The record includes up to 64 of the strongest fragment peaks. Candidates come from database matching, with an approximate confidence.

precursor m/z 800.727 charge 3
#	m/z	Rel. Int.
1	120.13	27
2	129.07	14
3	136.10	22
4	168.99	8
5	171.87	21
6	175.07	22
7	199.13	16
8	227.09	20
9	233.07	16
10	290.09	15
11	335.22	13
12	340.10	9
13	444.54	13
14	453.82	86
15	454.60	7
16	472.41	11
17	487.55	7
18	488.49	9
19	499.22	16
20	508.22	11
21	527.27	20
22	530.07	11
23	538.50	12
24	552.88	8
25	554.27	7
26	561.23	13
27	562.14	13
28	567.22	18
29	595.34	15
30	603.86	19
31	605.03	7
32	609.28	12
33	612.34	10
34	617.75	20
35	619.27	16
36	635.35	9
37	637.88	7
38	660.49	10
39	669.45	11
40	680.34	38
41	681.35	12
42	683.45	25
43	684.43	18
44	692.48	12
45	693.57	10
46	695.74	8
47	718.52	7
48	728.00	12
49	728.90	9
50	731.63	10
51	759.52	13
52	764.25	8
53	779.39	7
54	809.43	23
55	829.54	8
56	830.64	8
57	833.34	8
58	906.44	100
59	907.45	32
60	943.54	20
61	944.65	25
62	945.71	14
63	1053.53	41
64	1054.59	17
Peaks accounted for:
ion	m/z
y1 +R	175.07
y2 +D	290.09
y3^2+ +Y	227.09
y4 +N	567.22
y5 +I	680.34
y6 +E	809.43
y7 +P	906.44
y7^2+	453.82
y8 +F	1053.53
y8^2+	527.27
y13^2+	833.34
b3 +GNY	335.22
b10^2+	561.23
b11^2+ +I	617.75
imm(F)	120.13
imm(Y)	136.10
y5 iso1	681.35
y7 iso1	907.45
y8 iso1	1054.59
Best hit: GNYAC[Carbamidomethyl]GIKEQIIFPEINYDR
How sure: 99%
Alternatives: none in contention
Chemical formula: C107H162N28O33S
Matched intensity: 50%
Backbone bonds with an ion: 12 of 19
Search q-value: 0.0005
From protein: Large ribosomal subunit protein uL5 (rplE, A0A147HZW6)
Measured neutral mass: 2399.159 Da
Order taken from the database: G1-Y3, A4-I7, K8-Q10

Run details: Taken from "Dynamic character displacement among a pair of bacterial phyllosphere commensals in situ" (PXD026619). Species listed for the study: Rhizobium sp. Leaf68 and Sphingomonas sp. Leaf257. The digest was prepared with trypsin. Fragmentation by HCD; spectra measured on Orbitrap Fusion. Fragment tolerance: 0.5 m/z.